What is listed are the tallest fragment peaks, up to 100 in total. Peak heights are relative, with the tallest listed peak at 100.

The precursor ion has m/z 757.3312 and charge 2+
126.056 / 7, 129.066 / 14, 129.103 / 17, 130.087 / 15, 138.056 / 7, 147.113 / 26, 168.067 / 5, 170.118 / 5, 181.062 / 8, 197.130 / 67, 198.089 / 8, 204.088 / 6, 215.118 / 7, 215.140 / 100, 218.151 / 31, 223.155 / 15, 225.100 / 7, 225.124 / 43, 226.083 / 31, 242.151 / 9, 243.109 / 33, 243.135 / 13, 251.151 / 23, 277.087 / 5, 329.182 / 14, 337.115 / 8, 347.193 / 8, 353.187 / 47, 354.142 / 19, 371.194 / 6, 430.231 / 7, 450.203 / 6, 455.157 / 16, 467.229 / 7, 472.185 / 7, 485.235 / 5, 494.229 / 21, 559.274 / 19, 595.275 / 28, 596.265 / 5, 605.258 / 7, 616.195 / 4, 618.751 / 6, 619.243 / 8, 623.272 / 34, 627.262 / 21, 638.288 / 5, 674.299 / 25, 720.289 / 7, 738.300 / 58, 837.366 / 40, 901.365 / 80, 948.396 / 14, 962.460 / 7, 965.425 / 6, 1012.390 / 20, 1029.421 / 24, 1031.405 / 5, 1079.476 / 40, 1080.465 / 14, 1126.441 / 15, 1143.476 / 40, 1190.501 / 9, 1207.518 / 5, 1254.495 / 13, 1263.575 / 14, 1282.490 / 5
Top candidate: EIQNQYDEM[+15.9949]EAK
ID confidence: 0.99
Calculated monoisotopic mass: 1512.6402 Da
Precursor error: +5.0 ppm
Share of listed intensity explained: 66%
Backbone bonds with an ion: 10 of 11
Precursor neutral mass: 1512.648 Da
Peak assignments: y1-18 = 129.103; y1-17 = 130.087; y1 = 147.113; a2 = 215.140; y2 = 218.151; b2-18 = 225.124; internal-IQ = 242.151; internal-QN = 243.109; b2 = 243.135; internal-EM[+15.9949] = 277.087; y3-18 = 329.182; y3 = 347.193; b3-18 = 353.187; b3 = 371.194; y4-64 = 430.231; b4-18 = 467.229; b4 = 485.235; y4 = 494.229; y5-64 = 559.274; b5-17 = 596.265; y5-18 = 605.258; y5 = 623.272; y10-18^2 = 627.262; y6-64 = 674.299; y6-18 = 720.289; y6 = 738.300; y7-64 = 837.366; y7 = 901.365; y8-64 = 965.425; y8-17 = 1012.390; y8 = 1029.421; y9-17 = 1126.441; y9 = 1143.476; y10-64 = 1207.518; y10-17 = 1254.495

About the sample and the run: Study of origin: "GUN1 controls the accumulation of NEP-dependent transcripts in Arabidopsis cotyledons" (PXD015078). The biological material was derived from Arabidopsis thaliana. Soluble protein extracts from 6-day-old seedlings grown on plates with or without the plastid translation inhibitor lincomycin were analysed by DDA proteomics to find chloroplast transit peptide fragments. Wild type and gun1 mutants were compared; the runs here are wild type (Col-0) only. Soluble proteins from ground 6 DAS seedlings in HEPES buffer, short SDS-PAGE, in-gel trypsin digestion; nanoLC on a 40 cm C18 column, 60 min gradient, Q Exactive HF DDA (top 30). Recorded for this sample: strain: Col-0; genotype: wild type; material: seedlings (cotyledons); treatment: lincomycin; time: 6 days after sowing; extract: soluble protein fraction. Enzyme used for proteolysis: trypsin.